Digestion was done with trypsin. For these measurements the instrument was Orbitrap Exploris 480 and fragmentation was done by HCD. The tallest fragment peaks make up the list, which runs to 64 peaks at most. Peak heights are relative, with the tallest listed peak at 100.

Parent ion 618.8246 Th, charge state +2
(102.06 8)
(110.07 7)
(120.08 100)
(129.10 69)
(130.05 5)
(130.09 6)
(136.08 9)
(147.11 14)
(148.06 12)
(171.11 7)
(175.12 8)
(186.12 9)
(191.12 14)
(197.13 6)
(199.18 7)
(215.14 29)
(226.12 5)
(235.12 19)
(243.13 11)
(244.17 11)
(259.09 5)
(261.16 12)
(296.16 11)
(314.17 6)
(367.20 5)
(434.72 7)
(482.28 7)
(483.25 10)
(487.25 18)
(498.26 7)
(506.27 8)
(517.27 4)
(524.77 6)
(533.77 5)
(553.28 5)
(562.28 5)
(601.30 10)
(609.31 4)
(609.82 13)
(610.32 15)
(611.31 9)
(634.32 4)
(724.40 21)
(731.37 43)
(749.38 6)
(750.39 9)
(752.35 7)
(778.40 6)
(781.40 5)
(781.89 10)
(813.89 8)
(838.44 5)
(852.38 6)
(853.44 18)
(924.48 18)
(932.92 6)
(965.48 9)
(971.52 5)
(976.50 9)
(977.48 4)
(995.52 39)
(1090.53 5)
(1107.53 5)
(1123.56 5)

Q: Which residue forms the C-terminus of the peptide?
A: Lysine, K.

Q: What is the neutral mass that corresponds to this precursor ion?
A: By the relation M = (m/z − 1.00728) × 2, M is 1235.635 Da.

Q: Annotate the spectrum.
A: 102.06 Imm-E, 110.07 Imm-H, 120.08 Imm-F, 129.10 y1-H2O, 130.09 y1-NH3, 147.11 y1, 171.11 b2, 235.12 int. PH, 244.17 a3, 261.16 y2, 434.72 y7^2, 483.25 y8^2, 487.25 y4, 506.27 b5, 524.77 y9-H2O^2, 533.77 y9^2, 553.28 y10-H2O^2, 562.28 y10^2, 609.82 parent-H2O^2, 610.32 parent-NH3^2, 634.32 y5, 731.37 y6, 750.39 b7, 965.48 y8, 976.50 b9, 1090.53 b10, 1123.56 y10

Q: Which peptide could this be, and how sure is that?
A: {"IGTPHPFPENK": "99%"}

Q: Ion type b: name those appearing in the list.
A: b2, b5, b7, b9 and b10.

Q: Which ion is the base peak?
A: m/z 120.08 is identified as Imm-F, representing the immonium ion of phenylalanine.